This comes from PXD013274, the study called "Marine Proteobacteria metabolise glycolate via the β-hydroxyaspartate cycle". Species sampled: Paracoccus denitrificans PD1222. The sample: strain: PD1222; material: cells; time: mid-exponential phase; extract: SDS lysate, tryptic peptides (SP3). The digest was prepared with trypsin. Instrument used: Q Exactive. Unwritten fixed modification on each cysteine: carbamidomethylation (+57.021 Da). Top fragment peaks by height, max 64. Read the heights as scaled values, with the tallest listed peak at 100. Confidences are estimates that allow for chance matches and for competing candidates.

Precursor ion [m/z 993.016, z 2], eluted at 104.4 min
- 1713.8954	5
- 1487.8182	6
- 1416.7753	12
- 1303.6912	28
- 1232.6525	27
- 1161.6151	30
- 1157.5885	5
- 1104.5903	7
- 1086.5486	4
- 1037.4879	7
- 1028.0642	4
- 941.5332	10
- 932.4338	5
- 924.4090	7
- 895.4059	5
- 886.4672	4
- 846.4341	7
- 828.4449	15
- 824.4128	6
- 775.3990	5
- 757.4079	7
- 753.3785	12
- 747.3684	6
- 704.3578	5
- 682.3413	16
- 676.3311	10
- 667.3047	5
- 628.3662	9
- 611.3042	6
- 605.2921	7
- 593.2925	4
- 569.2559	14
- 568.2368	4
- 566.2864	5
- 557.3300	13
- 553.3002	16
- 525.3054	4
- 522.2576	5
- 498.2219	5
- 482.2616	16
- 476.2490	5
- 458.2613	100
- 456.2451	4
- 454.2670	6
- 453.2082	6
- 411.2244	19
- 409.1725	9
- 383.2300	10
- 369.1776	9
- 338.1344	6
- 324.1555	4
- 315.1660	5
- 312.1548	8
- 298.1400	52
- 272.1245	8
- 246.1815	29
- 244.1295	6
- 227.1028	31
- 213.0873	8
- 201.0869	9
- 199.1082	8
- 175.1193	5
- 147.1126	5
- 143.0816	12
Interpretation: AAEPEALAAGYLAEAVPDVK
Reliability: very strong
Not ruled out: n/a
Mods: none
Theoretical neutral mass: 1984.0153 Da
Intensity explained: 77%
Species: Paracoccus denitrificans
Measured neutral mass: 1984.017 Da
Interpreted peaks:
- 1713.8954	5 = y17
- 1487.8182	6 = y15
- 1416.7753	12 = y14
- 1303.6912	28 = y13
- 1232.6525	27 = y12
- 1161.6151	30 = y11
- 1157.5885	5 = b12
- 1104.5903	7 = y10
- 1086.5486	4 = ?
- 1037.4879	7 = ?
- 1028.0642	4 = ?
- 941.5332	10 = y9
- 932.4338	5 = ?
- 924.4090	7 = ?
- 895.4059	5 = ?
- 886.4672	4 = ?
- 846.4341	7 = ?
- 828.4449	15 = y8
- 824.4128	6 = b9
- 775.3990	5 = ?
- 757.4079	7 = y7
- 753.3785	12 = b8
- 747.3684	6 = ?
- 704.3578	5 = ?
- 682.3413	16 = b7
- 676.3311	10 = ?
- 667.3047	5 = ?
- 628.3662	9 = y6
- 611.3042	6 = ?
- 605.2921	7 = ?
- 593.2925	4 = ?
- 569.2559	14 = b6
- 568.2368	4 = ?
- 566.2864	5 = ?
- 557.3300	13 = y5
- 553.3002	16 = internal PEALAA
- 525.3054	4 = ?
- 522.2576	5 = ?
- 498.2219	5 = b5
- 482.2616	16 = internal PEALA
- 476.2490	5 = ?
- 458.2613	100 = y4
- 456.2451	4 = ?
- 454.2670	6 = ?
- 453.2082	6 = ?
- 411.2244	19 = internal PEAL
- 409.1725	9 = ?
- 383.2300	10 = ?
- 369.1776	9 = b4
- 338.1344	6 = ?
- 324.1555	4 = ?
- 315.1660	5 = ?
- 312.1548	8 = internal VPD
- 298.1400	52 = internal AEP
- 272.1245	8 = b3
- 246.1815	29 = y2
- 244.1295	6 = a3
- 227.1028	31 = internal EP
- 213.0873	8 = internal PD
- 201.0869	9 = internal AE
- 199.1082	8 = internal EP-CO
- 175.1193	5 = ?
- 147.1126	5 = y1
- 143.0816	12 = b2
Probably co-isolated: ELAQQAYQPPEIEEAEILEQVDYDR/3 at m/z 992.81, with 175.1193 is y1 | 453.2082 is y3 | 568.2368 is y4 | 667.3047 is y5 | 924.4090 is y7 | 1037.4879 is y8